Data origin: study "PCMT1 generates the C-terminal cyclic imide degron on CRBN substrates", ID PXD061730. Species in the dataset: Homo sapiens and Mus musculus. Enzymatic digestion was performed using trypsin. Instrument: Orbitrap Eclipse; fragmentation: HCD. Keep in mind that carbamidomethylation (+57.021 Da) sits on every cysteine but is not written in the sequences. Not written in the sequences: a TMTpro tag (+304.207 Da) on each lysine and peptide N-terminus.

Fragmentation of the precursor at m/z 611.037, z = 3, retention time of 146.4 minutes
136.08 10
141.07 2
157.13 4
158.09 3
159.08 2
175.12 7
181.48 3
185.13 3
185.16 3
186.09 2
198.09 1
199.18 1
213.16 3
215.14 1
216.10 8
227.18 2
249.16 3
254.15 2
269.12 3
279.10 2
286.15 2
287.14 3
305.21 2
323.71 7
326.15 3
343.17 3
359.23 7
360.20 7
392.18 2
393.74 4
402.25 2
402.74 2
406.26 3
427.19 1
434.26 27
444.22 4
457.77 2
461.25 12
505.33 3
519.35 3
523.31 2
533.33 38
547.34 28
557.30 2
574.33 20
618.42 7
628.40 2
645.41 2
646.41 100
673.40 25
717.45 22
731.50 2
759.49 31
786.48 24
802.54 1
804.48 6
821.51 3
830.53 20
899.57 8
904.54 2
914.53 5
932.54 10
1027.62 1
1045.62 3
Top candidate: EVLASQLLVLTGQR
P(correct): 99%
Could also be: n/a
Modifications: only the fixed ones
Molecular formula: C75[13C]7H144N20[15N]2O24
Monoisotopic mass: 1830.0899 Da
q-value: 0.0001
Neutral mass: 1830.089 Da
Residues whose order the peaks leave open: G12-Q13
Marked peaks:
136.08 10 unassigned
141.07 2 internal AS-H2O
157.13 4 internal LA-CO
158.09 3 y1-NH3
159.08 2 internal AS
175.12 7 y1
181.48 3 unassigned
185.13 3 internal LA
185.16 3 internal VL-CO
186.09 2 internal GQ
198.09 1 internal SQ-H2O
199.18 1 internal LL-CO
213.16 3 internal VL
215.14 1 internal LT
216.10 8 internal SQ
227.18 2 internal LL
249.16 3 unassigned
254.15 2 unassigned
269.12 3 internal ASQ-H2O
279.10 2 unassigned
286.15 2 y2-NH3
287.14 3 internal ASQ
305.21 2 whole tag
323.71 7 unassigned
326.15 3 unassigned
343.17 3 y3-NH3
359.23 7 unassigned
360.20 7 y3
392.18 2 unassigned
393.74 4 unassigned
402.25 2 unassigned
402.74 2 unassigned
406.26 3 a1
427.19 1 unassigned
434.26 27 b1
444.22 4 y4-NH3
457.77 2 unassigned
461.25 12 y4
505.33 3 a2
519.35 3 unassigned
523.31 2 unassigned
533.33 38 b2
547.34 28 unassigned
557.30 2 y5-NH3
574.33 20 y5
618.42 7 a3
628.40 2 b3-H2O
645.41 2 unassigned
646.41 100 b3
673.40 25 y6
717.45 22 b4
731.50 2 unassigned
759.49 31 unassigned
786.48 24 y7
802.54 1 unassigned
804.48 6 b5
821.51 3 unassigned
830.53 20 unassigned
899.57 8 y8
904.54 2 a6
914.53 5 b6-H2O
932.54 10 b6
1027.62 1 y9
1045.62 3 b7